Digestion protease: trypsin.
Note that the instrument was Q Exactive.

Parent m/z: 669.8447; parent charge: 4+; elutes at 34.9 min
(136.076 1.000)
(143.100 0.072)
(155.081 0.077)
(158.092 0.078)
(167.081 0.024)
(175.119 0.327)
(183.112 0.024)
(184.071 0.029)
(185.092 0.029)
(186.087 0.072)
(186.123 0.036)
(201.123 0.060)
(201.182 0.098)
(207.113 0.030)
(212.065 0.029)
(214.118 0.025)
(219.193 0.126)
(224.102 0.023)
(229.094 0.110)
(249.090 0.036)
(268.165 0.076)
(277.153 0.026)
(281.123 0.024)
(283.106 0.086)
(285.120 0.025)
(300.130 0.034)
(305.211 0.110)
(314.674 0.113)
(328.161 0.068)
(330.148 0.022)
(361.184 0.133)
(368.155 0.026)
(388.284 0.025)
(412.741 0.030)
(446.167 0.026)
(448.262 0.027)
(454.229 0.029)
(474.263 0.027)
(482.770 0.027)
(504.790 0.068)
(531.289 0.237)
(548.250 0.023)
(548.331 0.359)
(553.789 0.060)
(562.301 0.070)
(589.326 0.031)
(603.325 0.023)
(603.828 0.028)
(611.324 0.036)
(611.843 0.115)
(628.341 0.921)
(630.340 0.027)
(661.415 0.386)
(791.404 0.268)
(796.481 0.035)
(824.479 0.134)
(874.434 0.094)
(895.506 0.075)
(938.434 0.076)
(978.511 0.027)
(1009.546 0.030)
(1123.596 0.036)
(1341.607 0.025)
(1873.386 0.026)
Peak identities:
m/z 175.119: y1 +R
m/z 361.184: y3 +AD
m/z 474.263: y4 +I
m/z 531.289: y5 +G
m/z 628.341: y6 +P
m/z 314.674: y6++
m/z 791.404: y7 +Y
m/z 938.434: y8 +M[+15.9949]
m/z 1341.607: y13
m/z 548.331: b2 +K[+304.2054]D
m/z 661.415: b3 +L
m/z 824.479: b4 +Y
m/z 412.741: b4++
m/z 895.506: b5 +A
m/z 448.262: b5++
m/z 1009.546: b6 +N
m/z 1123.596: b7 +N
m/z 562.301: b7++
m/z 611.843: b8++ +V
m/z 158.092: y1-NH3
m/z 611.324: y6-NH3
m/z 874.434: y8-CH4SO
m/z 553.789: b7-NH3++
m/z 603.325: b8-NH3++
m/z 796.481: a4
m/z 155.081: PG internal
m/z 183.112: LS-H2O internal
m/z 186.087: AN internal
m/z 186.123: NV-CO internal
m/z 201.123: LS internal
m/z 214.118: NV internal
m/z 229.094: NN internal
m/z 249.090: TM[+15.9949] internal
m/z 268.165: PGI internal
m/z 277.153: LY internal
m/z 300.130: ANN internal
m/z 328.161: NNV internal
m/z 454.229: PGIAD internal
m/z 136.076: immonium Y
m/z 305.211: whole tag
m/z 603.828: b8-NH3++ isotope
Proposed peptide: K[+304.2054]DLYANNVLSGGTTM[+15.9949]YPGIADR - near certain, 99%
PTMs: an iTRAQ 8-plex tag on K1 and oxidation on M15
Chemical formula: C109[13C]7H186N31[15N]O38S
Theoretical neutral mass: 2675.3532 Da
Explained intensity: 86%
Measured neutral mass: 2675.350 Da